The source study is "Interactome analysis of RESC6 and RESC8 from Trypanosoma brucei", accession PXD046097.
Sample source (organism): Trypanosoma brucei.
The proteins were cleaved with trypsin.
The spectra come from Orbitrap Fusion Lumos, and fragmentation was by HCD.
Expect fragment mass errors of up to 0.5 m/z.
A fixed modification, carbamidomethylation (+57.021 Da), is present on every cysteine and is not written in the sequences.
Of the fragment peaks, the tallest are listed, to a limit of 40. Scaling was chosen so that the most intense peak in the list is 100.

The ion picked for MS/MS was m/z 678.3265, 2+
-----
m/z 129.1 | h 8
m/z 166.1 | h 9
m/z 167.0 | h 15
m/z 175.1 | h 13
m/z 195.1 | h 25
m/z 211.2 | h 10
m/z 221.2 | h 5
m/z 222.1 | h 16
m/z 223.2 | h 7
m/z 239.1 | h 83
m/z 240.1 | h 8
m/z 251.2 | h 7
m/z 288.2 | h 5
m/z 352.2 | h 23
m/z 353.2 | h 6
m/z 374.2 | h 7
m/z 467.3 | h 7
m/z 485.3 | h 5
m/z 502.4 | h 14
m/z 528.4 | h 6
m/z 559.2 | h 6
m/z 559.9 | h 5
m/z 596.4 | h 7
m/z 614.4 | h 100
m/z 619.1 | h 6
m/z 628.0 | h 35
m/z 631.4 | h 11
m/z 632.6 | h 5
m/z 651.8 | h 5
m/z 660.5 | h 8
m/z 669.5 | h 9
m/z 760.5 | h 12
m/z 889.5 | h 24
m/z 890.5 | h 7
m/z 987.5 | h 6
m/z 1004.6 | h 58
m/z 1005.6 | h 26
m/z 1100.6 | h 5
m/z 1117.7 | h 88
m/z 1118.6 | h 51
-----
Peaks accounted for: y1 (175.1); a2 (211.2); b2-18 (221.2); b2-17 (222.1); b2 (239.1); b3 (352.2); b3 M+1 (353.2); y3 (374.2); b4 (467.3); y4-17 (485.3); y4 (502.4); y9^2+ (559.2); b5 (596.4); y5-17 (614.4); y10-18^2+ (619.1); y10^2+ (628.0); y5 (631.4); y5 M+1 (632.6); precursor-18^2+ (669.5); y6 (760.5); y7 (889.5); y7 M+1 (890.5); y8-17 (987.5); y8 (1004.6); y8 M+1 (1005.6); y9-17 (1100.6); y9 (1117.7); y9 M+1 (1118.6)
Suggested sequence: THLDEEEKAQR
Confidence: 0.90
Other contenders: none close
Chemical formula: C55H90N18O22; Bond coverage: 9 of 10; Measured neutral mass: 1354.638 Da; Order taken from the database: A9-Q10